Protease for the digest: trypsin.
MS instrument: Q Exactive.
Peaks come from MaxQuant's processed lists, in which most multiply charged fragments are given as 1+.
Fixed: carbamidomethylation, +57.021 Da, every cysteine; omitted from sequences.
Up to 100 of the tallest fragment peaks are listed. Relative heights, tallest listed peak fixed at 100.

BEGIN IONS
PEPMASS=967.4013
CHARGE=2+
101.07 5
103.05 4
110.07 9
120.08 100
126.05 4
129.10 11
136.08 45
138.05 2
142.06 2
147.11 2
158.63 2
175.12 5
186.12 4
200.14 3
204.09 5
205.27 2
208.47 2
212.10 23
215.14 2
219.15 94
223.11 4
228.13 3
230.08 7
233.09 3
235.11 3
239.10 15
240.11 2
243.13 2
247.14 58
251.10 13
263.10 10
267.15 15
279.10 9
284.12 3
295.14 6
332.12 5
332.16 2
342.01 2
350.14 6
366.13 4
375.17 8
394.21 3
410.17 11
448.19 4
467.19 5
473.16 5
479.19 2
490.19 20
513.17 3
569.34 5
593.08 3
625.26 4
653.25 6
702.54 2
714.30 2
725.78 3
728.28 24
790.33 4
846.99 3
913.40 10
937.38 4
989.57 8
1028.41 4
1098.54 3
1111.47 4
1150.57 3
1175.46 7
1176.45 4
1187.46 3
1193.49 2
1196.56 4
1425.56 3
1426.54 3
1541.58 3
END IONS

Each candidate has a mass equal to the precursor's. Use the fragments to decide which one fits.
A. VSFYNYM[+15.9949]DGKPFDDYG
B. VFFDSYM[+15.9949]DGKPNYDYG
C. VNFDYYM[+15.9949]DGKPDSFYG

Option B, VFFDSYM[+15.9949]DGKPNYDYG.

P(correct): 99%
Labelled peaks: 120.08 is imm(F) | 219.15 is a2 | 247.14 is b2 | 136.08 is imm(Y) | 728.28 is y6 | 212.10 is internal-PN | 490.19 is internal-PNYD | 267.15 is internal-FF-CO | 239.10 is y2 | 251.10 is internal-SY | 410.17 is internal-FFD | 263.10 is internal-FD | 913.40 is y8 | 279.10 is internal-YD | 375.17 is internal-PNY | 1175.46 is y10 | 350.14 is internal-FDS | 295.14 is internal-FF | 653.25 is internal-PNYDY | 332.12 is internal-FDS-H2O | 1028.41 is y9 | 1111.47 is y10-CH4SO | 223.11 is internal-SY-CO | 186.12 is internal-GK | 448.19 is internal-M[+15.9949]DGK | 366.13 is internal-DSY | 1425.56 is y12 | 394.21 is b3 | 233.09 is internal-SY-H2O | 235.11 is internal-FD-CO